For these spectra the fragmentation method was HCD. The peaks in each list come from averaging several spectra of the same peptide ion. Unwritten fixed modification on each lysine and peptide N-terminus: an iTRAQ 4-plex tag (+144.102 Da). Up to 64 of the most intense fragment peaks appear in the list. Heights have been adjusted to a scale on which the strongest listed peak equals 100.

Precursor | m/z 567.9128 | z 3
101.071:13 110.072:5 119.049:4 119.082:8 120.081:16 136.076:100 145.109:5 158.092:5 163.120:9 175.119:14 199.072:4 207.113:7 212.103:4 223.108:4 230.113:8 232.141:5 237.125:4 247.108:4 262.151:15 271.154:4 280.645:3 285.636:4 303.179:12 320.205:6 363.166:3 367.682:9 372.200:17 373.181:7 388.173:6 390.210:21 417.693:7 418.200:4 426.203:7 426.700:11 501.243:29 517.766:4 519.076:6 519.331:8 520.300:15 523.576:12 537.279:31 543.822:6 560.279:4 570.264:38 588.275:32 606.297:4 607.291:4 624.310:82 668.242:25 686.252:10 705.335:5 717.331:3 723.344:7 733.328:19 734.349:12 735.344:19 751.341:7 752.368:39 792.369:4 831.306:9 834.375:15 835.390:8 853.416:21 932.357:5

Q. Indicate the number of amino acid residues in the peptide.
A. The peptide is 13 residues long.

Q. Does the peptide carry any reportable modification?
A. Yes: phosphorylation on S3.

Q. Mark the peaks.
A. 175.119 = y1 +R | 262.151 = y2 +S | 390.210 = y3 +Q | 537.279 = y4 +F | 624.310 = y5 +S | 752.368 = y6 +Q | 853.416 = y7 +T | 232.141 = b1 +S | 303.179 = b2 +A | 686.252 = b5 +S(+79.97)ES | 158.092 = y1-NH3 | 373.181 = y3-NH3 | 606.297 = y5-H2O | 735.344 = y6-NH3 | 367.682 = y6-H2O²⁺ | 372.200 = b3-H3PO4 | 501.243 = b4-H3PO4 | 588.275 = b5-H3PO4 | 668.242 = b5-H2O | 751.341 = b6-H3PO4 | 831.306 = b6-H2O | 932.357 = b7-H2O | 212.103 = int TQ-H2O | 230.113 = int TQ | 363.166 = int QSF | 101.071 = imm(Q) | 120.081 = imm(F) | 136.076 = imm(Y) | 145.109 = intact tag

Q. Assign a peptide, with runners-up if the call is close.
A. SAS(+79.97)ESYTQSFQSR, probability 98%

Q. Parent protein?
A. Phosphatidylinositol 4-kinase type 2-alpha (Pi4k2a, Q2TBE6), residues 460 to 472.